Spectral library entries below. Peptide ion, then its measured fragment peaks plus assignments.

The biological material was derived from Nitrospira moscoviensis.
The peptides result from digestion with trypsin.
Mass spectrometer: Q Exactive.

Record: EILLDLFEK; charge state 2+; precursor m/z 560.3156
84.045|19(E-H2O immonium) 84.081|53(K-NH3 immonium) 86.097|999(L/I immonium) 102.055|34(a1)
104.053|21 110.071|22 120.081|94(F immonium) 129.065|63
129.102|75(y1-H2O) 130.086|44(y1-NH3) 136.075|26 147.112|87(y1)
157.133|19 170.116|20 175.118|43 185.164|63
197.128|138 199.180|103(internal IL-CO) 201.122|31(internal LD-CO) 209.035|11
215.138|461(a2) 217.136|11 225.123|31(b2-H2O) 227.173|52(internal IL)
229.117|55(internal LD) 233.164|23(internal LF-CO) 240.134|25 243.133|108(b2)
249.123|18(internal FE-CO) 258.144|80(y2-H2O) 261.158|39(internal LF) 276.154|90(y2)
277.117|39(internal FE) 321.156|13 338.208|38(b3-H2O) 340.147|10
342.200|114(internal LLD) 376.186|45(internal DLF) 390.199|14(internal LFE) 423.223|119(y3)
427.290|15 444.247|12 451.263|30 455.280|11
467.197|13 489.269|26(internal LDLF) 505.223|14(internal DLFE) 536.306|83(y4)
582.306|16 618.306|10 651.332|175(y5) 683.349|24
764.415|131(y6) 805.164|10 877.499|83(y7) 1099.983|11
Conf.: high

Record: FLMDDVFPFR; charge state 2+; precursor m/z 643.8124
101.071|59 104.053|153(M immonium) 110.071|54 112.087|30(R-NH3 immonium)
117.582|35 120.080|999(F immonium) 129.102|149 130.065|68
130.086|72 136.075|122 141.066|31 141.102|36
147.112|110 153.578|28 155.081|36 159.076|47
159.091|45 169.133|61 170.059|93 175.118|104(y1)
183.149|94 185.164|72 187.143|32 199.107|95
201.122|264 209.041|40 213.085|33 215.138|65
217.136|77(internal LM-CO) 221.799|37 221.818|29 227.102|105
229.117|304 233.163|591(a2) 243.133|42 245.129|37(internal LM)
261.159|181(b2) 266.123|38 266.283|28 278.155|29
301.025|40 328.185|102 330.129|45(internal DDV) 357.247|83
362.099|45(internal MDD) 379.210|33 402.211|107(y3-NH3) 419.236|145(y3)
514.251|31 515.317|31 519.297|36 543.260|34
566.303|93(y4) 583.232|27 604.835|105 665.373|136(y5)
780.404|133(y6) 781.397|56 895.424|164(y7) 897.445|34
899.487|69 1026.464|274(y8) 1027.446|138 1139.520|35
Conf.: high

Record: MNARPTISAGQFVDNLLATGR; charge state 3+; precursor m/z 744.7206
153.583|94 159.076|108(internal SA) 173.092|76(internal AT) 175.119|339(y1)
186.086|285(internal NA) 187.143|405(internal TI-CO) 197.128|80(internal TI-H2O) 215.138|169(internal TI)
216.097|82(internal SAG) 219.148|196 230.077|112(internal DN) 232.139|162(y2)
262.150|349 265.117|203 293.112|250 316.161|133(y3-NH3)
333.187|219(y3) 343.160|132(internal DNL) 362.168|89(internal FVD) 387.201|95(y4-NH3)
392.709|85(b7^2) 404.223|690(y4) 422.155|238 436.228|86(b8^2)
462.739|222(b9-H2O^2) 473.228|156(b4) 517.308|760(y5) 529.310|105
564.284|221(b11^2) 630.394|163(y6) 637.819|117(b12^2) 676.375|190
679.354|85 727.389|109 756.413|165(a7) 780.439|120
784.409|232(b7) 811.422|101 823.444|257 836.177|90
842.433|91(y8-NH3) 843.444|122(a8) 853.430|92(b8-H2O) 859.457|999(y8)
871.446|310(b8) 882.471|96 914.482|206(a9) 936.527|216
941.498|86(y9-NH3) 942.479|333(b9) 958.527|508(y9) 971.519|113
980.462|95 999.502|320(b10) 1049.613|87 1097.954|78
1099.584|145 1100.558|135 1105.594|393(y10) 1127.551|499(b11)
1178.661|108 1246.636|149(a12) 1274.625|171(b12) 1611.781|103
Conf.: high

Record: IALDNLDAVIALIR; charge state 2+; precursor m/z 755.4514
120.080|91 136.075|76 155.117|44 157.133|518(a2)
175.118|301(y1) 183.112|202 185.128|836(b2) 200.138|70(internal NL-CO)
201.122|47(internal LD-CO) 211.143|28 225.195|42 228.133|76(internal NL)
229.117|107(internal LD) 230.076|110(internal DN) 237.122|31 253.190|98
254.148|30 263.138|27 271.175|55(y2-NH3) 283.143|41
284.195|28(internal AVI) 286.138|42(internal DAV) 288.202|89(y2) 298.138|33
298.211|84(b3) 300.154|103(internal ALD) 315.165|30 325.150|30
326.131|37 343.159|253(internal LDN) 355.232|37(internal AVIA) 369.175|67
384.258|31(y3-NH3) 397.169|100 399.221|32(internal LDAV) 401.284|90(y3)
411.222|44 413.237|86(b4) 414.195|114(internal ALDN) 428.248|39
439.215|29 456.242|47(internal LDNL) 470.258|61 472.322|228(y4)
482.259|134 499.284|38(a5) 510.254|140(b5-NH3) 512.196|33
527.279|87(b5) 583.342|37 585.405|355(y5) 595.342|46
623.336|33(b6-NH3) 625.278|30 684.473|239(y6) 870.535|999(y8)
983.619|268(y9) 1080.638|38(y10-NH3) 1097.661|312(y10) 1195.661|50(y11-NH3)
1212.688|380(y11) 1223.656|38 1325.770|127(y12) 1396.815|53(y13)
Conf.: high

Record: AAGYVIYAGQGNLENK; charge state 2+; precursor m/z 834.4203
129.102|265(y1-H2O) 136.075|999(Y immonium) 143.080|276(b2) 152.067|277
173.127|341 173.564|243 193.096|519 200.102|371(b3)
221.694|298 226.117|306 239.093|302 244.129|252(y2-NH3)
260.138|398 261.154|390(y2) 292.129|219(internal AGY) 299.060|289
318.142|364 320.159|280(internal GYV) 335.171|895(a4) 355.069|310
357.066|242 363.165|476(b4) 372.188|313(y3-H2O) 391.200|306
408.689|225 417.213|272 434.237|593(a5) 462.233|435(b5)
575.319|277(b6) 644.300|332 674.346|494(y6) 836.253|305
859.425|615(y8) 930.465|351(y9) 1093.519|582(y10) 1206.629|411(y11)
Conf.: high